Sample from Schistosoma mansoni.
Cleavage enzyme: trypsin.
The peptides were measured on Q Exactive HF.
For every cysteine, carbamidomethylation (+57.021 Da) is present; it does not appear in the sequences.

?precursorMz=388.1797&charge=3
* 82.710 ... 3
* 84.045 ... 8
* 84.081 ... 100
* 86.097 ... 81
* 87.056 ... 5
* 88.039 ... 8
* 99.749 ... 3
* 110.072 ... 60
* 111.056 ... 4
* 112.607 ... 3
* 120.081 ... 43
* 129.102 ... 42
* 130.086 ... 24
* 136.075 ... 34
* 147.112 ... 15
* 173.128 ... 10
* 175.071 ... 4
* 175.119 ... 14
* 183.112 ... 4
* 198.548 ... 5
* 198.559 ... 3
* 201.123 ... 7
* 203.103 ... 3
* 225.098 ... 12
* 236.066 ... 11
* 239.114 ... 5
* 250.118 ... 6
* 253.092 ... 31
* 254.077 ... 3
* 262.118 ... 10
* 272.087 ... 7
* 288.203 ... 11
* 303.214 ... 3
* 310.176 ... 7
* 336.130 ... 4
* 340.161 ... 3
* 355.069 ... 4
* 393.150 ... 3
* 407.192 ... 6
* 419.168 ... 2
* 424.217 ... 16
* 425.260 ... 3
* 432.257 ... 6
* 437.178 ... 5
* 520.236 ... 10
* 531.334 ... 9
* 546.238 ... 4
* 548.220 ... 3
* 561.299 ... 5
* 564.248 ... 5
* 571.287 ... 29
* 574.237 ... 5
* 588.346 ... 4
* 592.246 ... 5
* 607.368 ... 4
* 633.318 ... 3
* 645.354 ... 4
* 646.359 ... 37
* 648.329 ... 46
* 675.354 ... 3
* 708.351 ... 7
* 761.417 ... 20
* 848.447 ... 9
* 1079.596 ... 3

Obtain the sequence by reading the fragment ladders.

Precursor (3+) at m/z 388.1797: neutral mass 1161.517 Da.

y ladder from the C-terminus, baseline water + proton = 19.018:
y1 147.112: +128.094 = K
y2 310.176: +163.064 = Y
y3 424.217: +114.041 = N
y4 571.287: +147.070 = F
y5 708.351: +137.064 = H
What remains between the final y ion and the whole peptide (MH+)? 454.17 = unidentified residues

b series, read from the N-terminus, beginning at a proton (1.007):
b2 253.092: +252.085 = a gap consistent with D + H
b? 592.246: +339.154 = unidentified residues

Across the two ladders, b 253.092 to the complement of y 708.351: 202.09 = a gap consistent with A + M, or T + T

That gives [252.085][202.09]HFNYK; these steps do not settle the rest.

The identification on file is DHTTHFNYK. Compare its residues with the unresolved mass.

DH accounts for the 252.085 gap (calc. 252.086).
TT accounts for the 202.09 gap (calc. 202.095).
Calculated mass 1161.520 Da; observed 1161.517 Da.

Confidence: very high, 99%
Explained peaks:
imm. K-NH3 84.08
imm. H 110.07
imm. F 120.08
y1-H2O 129.10
imm. Y 136.08
b2 253.09
y4 571.29
y1-NH3 130.09
y3 424.22
y1 147.11
a2 225.10
a1 88.04
y2 310.18
y5 708.35
y3-NH3 407.19
a5 564.25
b5-H2O 574.24
b4-H2O 437.18
b5 592.25
imm. N 87.06
b3-H2O 336.13
HTT internal 340.16
Another precursor seems to contribute: LDSSLSEERK (3+), giving y2 303.21, y3 432.26, y4 561.30, y5 648.33, y6 761.42, y7 848.45